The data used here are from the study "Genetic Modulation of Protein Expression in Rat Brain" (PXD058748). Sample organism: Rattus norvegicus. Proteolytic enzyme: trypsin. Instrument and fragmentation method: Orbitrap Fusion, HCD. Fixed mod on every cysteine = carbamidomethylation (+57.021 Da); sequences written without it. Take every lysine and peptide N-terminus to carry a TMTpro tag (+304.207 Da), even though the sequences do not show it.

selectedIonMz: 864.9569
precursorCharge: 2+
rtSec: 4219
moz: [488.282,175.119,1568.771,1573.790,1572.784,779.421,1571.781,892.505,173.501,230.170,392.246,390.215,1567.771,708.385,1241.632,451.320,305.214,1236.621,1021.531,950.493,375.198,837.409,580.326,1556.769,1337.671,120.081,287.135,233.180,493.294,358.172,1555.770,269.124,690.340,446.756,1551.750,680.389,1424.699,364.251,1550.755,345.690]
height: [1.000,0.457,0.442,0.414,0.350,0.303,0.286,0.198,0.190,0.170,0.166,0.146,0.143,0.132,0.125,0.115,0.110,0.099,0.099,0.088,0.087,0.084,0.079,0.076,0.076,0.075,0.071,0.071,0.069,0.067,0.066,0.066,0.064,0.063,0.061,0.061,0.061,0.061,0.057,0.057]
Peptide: STSQALFSDLAER (firm)
Modifications: only the fixed ones
Formula: C68[13C]7H122N18[15N]2O26
Monoisotopic mass: 1727.9015 Da
Explained intensity: 56%
Bond coverage: 10 of 12
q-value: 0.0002
Precursor neutral mass: 1727.899 Da
Order not fixed by the main ion series: S8-D9, A11-E12
Labelled peaks: y1 +R (175.119); y3 +AE (375.198); y4 +L (488.282); y6 +SD (690.340); y7 +F (837.409); y8 +L (950.493); y9 +A (1021.531); y11 +SQ (1236.621); y12 +T (1337.671); b1 +S (392.246); b2 +T (493.294); b3 +S (580.326); b4 +Q (708.385); b5 +A (779.421); b6 +L (892.505); b9 +FSD (1241.632); y2-NH3 (287.135); y3-NH3 (358.172); a1 (364.251); a4 (680.389); Imm-F (120.081); intact tag (305.214)